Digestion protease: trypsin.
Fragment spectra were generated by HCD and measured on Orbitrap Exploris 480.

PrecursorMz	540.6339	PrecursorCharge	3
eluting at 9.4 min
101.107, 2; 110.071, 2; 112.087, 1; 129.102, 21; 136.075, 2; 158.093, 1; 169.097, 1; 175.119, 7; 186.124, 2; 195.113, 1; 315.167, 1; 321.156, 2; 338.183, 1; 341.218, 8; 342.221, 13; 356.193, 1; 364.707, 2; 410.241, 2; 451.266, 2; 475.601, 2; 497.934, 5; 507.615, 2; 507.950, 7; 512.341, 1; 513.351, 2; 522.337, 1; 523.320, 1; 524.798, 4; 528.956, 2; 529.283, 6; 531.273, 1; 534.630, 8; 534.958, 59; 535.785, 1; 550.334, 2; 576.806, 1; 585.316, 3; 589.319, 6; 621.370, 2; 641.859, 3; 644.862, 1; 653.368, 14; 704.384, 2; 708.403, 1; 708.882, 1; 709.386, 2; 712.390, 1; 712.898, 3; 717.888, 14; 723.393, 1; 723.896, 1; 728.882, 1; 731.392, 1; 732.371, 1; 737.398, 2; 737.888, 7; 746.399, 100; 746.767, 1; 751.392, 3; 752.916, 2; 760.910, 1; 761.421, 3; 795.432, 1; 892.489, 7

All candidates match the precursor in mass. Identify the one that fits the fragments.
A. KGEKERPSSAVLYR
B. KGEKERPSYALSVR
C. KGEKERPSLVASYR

Option A. Matched b and y ions stand at 20 for A, 13 for B and 15 for C.

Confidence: very high, 99%
Peak assignments:
101.107 → a1
112.087 → R-17 immonium
136.075 → Y immonium
158.093 → y1-17
169.097 → b2-17
175.119 → y1
186.124 → b2
315.167 → b3
321.156 → y2-17
338.183 → y2
356.193 → b6-17^2
364.707 → b6^2
451.266 → y3
497.934 → y13^3
524.798 → y9^2
534.630 → p-18^3
534.958 → p-17^3
535.785 → b10^2
550.334 → y4
576.806 → b11-17^2
585.316 → b11^2
589.319 → y10^2
621.370 → y5
641.859 → b12^2
653.368 → y11^2
708.403 → y6
708.882 → y12-18^2
709.386 → y12-18^2+i
717.888 → y12^2
723.393 → b13^2
723.896 → b13^2+i
737.398 → y13-18^2
737.888 → y13-17^2
746.399 → y13^2
795.432 → y7
892.489 → y8